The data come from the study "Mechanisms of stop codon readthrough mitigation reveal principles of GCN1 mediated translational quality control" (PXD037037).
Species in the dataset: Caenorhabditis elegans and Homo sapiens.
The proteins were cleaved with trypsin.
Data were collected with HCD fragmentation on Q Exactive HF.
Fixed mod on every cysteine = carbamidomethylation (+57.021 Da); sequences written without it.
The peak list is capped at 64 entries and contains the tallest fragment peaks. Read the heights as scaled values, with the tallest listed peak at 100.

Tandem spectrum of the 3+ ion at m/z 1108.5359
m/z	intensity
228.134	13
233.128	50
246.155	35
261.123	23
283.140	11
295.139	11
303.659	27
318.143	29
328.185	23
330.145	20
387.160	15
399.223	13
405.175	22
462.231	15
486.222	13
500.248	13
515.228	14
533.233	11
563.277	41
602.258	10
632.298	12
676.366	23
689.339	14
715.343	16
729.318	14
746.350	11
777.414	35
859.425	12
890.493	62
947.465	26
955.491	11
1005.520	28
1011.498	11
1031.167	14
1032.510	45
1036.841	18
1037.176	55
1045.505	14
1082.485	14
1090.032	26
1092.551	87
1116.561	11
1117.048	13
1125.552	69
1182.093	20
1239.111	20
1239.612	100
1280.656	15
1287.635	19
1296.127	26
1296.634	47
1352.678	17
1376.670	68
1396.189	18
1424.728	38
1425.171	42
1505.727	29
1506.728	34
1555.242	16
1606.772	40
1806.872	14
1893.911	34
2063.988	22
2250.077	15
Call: GASPYGSLNNIADGLSSLTEHFSDLTLTSEAR, 0.99
Modified residues: none | Error: -2.8 ppm | Share of listed intensity explained: 80% | Source protein: Zinc finger CCHC domain-containing protein 24 (ZCCHC24, Q8N2G6) | Residues the ladder does not order: G1-S3, P4-Y5, G14-L15, S17-L18, S29-E30, A31-R32
Ion assignments: 246.155 y2 +AR, 462.231 y4 +SE, 563.277 y5 +T, 676.366 y6 +L, 777.414 y7 +T, 890.493 y8 +L, 1005.520 y9 +D, 1092.551 y10 +S, 1239.612 y11 +F, 1376.670 y12 +H, 1505.727 y13 +E, 1606.772 y14 +T, 1806.872 y16 +SL, 1893.911 y17 +S, 947.465 y17^2+, 2063.988 y19 +GL, 1032.510 y19^2+, 1090.032 y20^2+ +D, 2250.077 y21 +A, 1125.552 y21^2+, 1182.093 y22^2+ +I, 1239.111 y23^2+ +N, 1296.127 y24^2+ +N, 1352.678 y25^2+ +L, 1396.189 y26^2+ +S, 1424.728 y27^2+ +G, 1036.841 y29^3+ +PY, 533.233 b6, 1116.561 y21-H2O^2+, 1117.048 y21-NH3^2+, 1287.635 y24-NH3^2+, 295.139 b4-H2O, 515.228 b6-H2O, 602.258 b7-H2O, 715.343 b8-H2O, 228.134 internal LN, 233.128 internal PY-CO, 261.123 internal PY, 318.143 internal PYG, 405.175 internal SPYG, 1037.176 y29^3+ isotope, 1296.634 y24^2+ isotope, 1506.728 y13 isotope